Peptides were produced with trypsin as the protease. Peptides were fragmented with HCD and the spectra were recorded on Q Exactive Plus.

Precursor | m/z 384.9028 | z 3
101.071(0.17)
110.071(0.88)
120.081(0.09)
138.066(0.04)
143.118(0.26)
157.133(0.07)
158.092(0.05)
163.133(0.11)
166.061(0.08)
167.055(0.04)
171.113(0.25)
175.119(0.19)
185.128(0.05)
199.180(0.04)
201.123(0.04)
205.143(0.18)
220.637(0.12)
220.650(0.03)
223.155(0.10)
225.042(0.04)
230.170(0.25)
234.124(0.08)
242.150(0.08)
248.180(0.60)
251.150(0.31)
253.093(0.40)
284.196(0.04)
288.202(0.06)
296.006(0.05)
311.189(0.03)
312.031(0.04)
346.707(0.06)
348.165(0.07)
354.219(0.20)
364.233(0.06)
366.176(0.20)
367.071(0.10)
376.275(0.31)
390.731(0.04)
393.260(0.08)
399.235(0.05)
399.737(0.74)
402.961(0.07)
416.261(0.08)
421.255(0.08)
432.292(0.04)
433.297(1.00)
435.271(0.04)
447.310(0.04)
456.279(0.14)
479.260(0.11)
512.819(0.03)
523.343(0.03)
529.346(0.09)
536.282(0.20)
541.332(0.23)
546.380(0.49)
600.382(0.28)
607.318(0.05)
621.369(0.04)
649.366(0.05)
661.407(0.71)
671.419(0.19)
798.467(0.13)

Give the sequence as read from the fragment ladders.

The 3+ precursor at m/z 384.9028 corresponds to a neutral mass of 1151.687 Da.

y series, C-terminal residue first, counted from water plus a proton (19.018):
y1 376.275: +357.257 = K(+229.16)
y2 433.297: +57.022 = G
y3 546.380: +113.083 = L/I
y4 661.407: +115.027 = D
y5 798.467: +137.060 = H
From the final y ion to the whole peptide (MH+): 354.23 = a gap (residues unknown)

Reading the b ions from the N-terminus, with a proton (1.007) as the start:
b? 242.150: +241.143 = maybe L/I + Q; order not shown
b? 607.318: +365.168 = a gap (residues unknown)
From the last b ion to the whole peptide (MH+ - H2O): 527.37 = a gap (residues unknown)

From b 242.150, y 798.467 and the neutral mass: 113.08 = L/I

Combined: [241.143]LHDLGK[+229.1629]. These steps give only the mass of each gap. L stands for leucine or isoleucine, which have the same mass.

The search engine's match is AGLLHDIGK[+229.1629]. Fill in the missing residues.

The gap of 241.143 is AGL, calculated 241.143.
Calculated mass 1151.687 Da; observed 1151.687 Da.

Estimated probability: 85%
Other candidates: AGILHDIGK[+229.1629]: 15%
Fragment assignments for the first candidate: 376.275 y1; 433.297 y2; 546.380 y3; 661.407 y4; 798.467 y5; 399.737 y5++; 456.279 y6++; 512.819 y7++; 541.332 y8++; 242.150 b3; 607.318 b6; 390.731 y5-H2O++; 101.071 a2; 143.118 GL-CO internal; 171.113 GL internal; 223.155 LH-CO internal; 251.150 LH internal; 253.093 HD internal; 284.196 GLL internal; 364.233 LLH internal; 366.176 LHD internal; 421.255 GLLH internal; 479.260 LLHD internal; 110.071 imm(H); 230.170 cleaved tag